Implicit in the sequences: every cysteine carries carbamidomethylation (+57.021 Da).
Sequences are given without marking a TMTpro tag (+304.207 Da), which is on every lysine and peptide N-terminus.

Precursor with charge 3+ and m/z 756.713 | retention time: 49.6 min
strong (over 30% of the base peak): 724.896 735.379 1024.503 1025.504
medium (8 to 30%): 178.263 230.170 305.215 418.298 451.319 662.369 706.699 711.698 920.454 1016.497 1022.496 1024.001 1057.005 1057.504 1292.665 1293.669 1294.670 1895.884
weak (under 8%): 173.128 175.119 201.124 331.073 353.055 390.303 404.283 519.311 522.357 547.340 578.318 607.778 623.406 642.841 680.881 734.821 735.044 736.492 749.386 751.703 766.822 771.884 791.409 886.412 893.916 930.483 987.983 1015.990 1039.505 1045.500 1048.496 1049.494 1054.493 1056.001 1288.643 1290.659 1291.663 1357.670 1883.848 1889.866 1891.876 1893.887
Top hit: LEDEEEM(ox)NAELTAK with a sodium ion in place of a proton (+21.982 Da); the site is not settled (40%)
Fragment assignments:
305.215: tag ion
390.303: a1
418.298: b1
451.319: y1
522.357: y2
547.340: b2
623.406: y3
662.369: b3
735.379: precursor-CH4SO^3+
736.492: y4
791.409: b4
920.454: b5
1049.494: b6

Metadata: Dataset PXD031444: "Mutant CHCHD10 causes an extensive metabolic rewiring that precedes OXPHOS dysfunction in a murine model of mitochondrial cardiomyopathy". The sample was obtained from Mus musculus. Experimental condition: material: heart. Protease: trypsin. Spectra were acquired by HCD fragmentation; the instrument was Orbitrap Fusion Lumos.